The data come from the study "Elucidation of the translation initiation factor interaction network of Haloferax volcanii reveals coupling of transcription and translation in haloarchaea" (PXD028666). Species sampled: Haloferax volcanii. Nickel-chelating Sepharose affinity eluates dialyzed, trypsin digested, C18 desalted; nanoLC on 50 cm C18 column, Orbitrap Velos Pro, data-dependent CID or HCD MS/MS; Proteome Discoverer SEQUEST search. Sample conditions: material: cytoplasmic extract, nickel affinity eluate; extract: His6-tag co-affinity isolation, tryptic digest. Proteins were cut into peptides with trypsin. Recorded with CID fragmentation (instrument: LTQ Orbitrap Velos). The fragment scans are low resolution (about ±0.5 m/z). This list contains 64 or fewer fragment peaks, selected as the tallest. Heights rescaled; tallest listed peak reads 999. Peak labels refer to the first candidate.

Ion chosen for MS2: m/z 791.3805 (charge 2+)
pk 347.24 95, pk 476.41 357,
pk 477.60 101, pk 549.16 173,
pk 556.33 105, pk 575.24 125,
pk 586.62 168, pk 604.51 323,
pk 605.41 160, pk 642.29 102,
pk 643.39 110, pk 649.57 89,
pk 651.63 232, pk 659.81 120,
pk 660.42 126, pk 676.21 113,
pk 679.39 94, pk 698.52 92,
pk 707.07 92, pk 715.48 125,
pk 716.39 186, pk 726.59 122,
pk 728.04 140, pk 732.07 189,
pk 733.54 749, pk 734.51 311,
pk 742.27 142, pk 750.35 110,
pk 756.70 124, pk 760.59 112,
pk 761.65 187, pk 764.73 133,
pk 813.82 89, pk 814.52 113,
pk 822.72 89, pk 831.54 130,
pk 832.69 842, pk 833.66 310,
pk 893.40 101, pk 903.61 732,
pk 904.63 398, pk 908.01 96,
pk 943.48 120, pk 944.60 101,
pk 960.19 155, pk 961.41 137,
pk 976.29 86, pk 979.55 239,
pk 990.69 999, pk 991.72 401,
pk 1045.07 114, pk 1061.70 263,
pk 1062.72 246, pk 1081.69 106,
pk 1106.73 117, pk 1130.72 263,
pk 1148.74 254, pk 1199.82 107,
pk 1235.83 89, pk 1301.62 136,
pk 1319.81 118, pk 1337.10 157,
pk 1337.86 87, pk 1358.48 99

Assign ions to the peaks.
476.41 -> y4, 604.51 -> y5 +Q, 733.54 -> y6 +E, 832.69 -> y7 +V, 903.61 -> y8 +A, 990.69 -> y9 +S, 1061.70 -> y10 +A, 1148.74 -> y11 +S, 1235.83 -> y12 +S, 347.24 -> b3 +MNT, 679.39 -> b7, 750.35 -> b8 +A, 1106.73 -> b11 +VEQ, 715.48 -> y6-H2O, 1130.72 -> y11-H2O, 1319.81 -> y13-NH3, 831.54 -> b9-H2O, 575.24 -> y11^2 or b6-NH3, 477.60 -> y4 M+1, 605.41 -> y5 M+1, 734.51 -> y6 M+1, 833.66 -> y7 M+1, 904.63 -> y8 M+1, 991.72 -> y9 M+1

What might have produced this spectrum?
MNTSSASAVEQSLTR
Match confidence: near certain

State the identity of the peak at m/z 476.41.
That's y4 at m/z 476.41, in other words the last 4 residues (SLTR), charge 1+.